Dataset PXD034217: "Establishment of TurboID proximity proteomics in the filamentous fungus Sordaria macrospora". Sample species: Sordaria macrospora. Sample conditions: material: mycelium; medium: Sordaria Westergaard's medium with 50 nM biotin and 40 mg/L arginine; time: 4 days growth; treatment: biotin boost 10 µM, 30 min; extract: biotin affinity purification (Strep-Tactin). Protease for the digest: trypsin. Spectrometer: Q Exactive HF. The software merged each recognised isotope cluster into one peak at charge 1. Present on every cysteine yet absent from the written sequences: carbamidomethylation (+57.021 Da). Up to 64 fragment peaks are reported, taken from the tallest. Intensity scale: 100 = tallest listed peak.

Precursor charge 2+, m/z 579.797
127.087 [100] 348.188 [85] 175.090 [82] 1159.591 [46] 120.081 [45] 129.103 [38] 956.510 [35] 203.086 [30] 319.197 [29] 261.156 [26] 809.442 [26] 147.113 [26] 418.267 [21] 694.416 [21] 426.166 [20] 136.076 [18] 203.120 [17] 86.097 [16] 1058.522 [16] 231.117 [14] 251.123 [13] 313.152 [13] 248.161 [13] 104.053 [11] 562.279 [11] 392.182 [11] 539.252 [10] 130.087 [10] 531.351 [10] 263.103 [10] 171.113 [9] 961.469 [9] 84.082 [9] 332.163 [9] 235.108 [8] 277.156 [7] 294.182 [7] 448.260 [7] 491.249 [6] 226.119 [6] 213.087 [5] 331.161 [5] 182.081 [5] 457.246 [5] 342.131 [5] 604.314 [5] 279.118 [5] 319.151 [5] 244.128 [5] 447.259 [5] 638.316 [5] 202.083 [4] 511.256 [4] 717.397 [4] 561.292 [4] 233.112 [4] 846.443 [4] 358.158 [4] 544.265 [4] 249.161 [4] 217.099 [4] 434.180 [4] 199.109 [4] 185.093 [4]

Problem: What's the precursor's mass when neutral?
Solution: M = (m/z − 1.00728) × 2 = 1157.579 Da.

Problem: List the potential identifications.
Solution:
  AMFDYLVATK (prob. 0.99)

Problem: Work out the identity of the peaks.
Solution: y1+ (147.113), y2+ (248.161), y3+ (319.197), y4+ (418.267), y5+ (531.351), y6+ (694.416), y7+ (809.442), y8+ (956.510), b2+ (203.086), y1-H2O+ (129.103), y1-NH3+ (130.087), a2+ (175.090), internal DYL (392.182), internal FDY (426.166), internal YLVA (447.259), internal DYLV (491.249), internal FDYL (539.252), imm K-NH3 (84.082), imm L/I (86.097), imm M (104.053), imm F (120.081), imm Y (136.076)

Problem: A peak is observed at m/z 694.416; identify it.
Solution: It is y6+ at m/z 694.416: the last 6 residues (YLVATK), charge 1+.

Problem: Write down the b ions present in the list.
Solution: b2.

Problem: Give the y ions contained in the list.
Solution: y1, y2, y3, y4, y5, y6, y7 and y8.

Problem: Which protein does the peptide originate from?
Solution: Aconitate hydratase, mitochondrial (SMACR_03518, A0A8S9A201), residues 306 to 315.